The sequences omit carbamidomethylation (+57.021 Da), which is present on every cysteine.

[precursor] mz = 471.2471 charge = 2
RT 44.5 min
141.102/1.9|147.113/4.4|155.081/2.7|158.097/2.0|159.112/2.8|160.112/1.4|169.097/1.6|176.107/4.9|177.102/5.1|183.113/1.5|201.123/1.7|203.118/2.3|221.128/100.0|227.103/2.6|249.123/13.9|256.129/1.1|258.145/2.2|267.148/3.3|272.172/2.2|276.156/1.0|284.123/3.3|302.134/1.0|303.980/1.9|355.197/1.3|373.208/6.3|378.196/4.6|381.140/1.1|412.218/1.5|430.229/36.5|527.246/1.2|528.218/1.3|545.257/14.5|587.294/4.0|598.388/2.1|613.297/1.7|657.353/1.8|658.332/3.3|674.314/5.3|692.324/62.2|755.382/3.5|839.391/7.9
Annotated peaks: 159.11 -> a2+, 169.10 -> b2-H2O+, 272.17 -> y2+, 355.20 -> b4+, 378.20 -> y6++, 587.29 -> y4+, 658.33 -> y5+, 755.38 -> y6+
Leading candidate: SVPAWEPR
Reliability: 90%
PTMs: none
Theoretical neutral mass: 940.4767 Da
Matched intensity: 7%
Neutral mass: 940.480 Da
Order taken from the database: S1-V2, W5-E6, P7-R8

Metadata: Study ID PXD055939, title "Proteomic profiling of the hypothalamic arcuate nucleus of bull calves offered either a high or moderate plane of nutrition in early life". Origin (species): Bos taurus. Experimental condition: material: hypothalamic arcuate nucleus. Proteins were subjected to digestion with trypsin. Fragmentation was carried out by HCD, with Q Exactive HF as the instrument.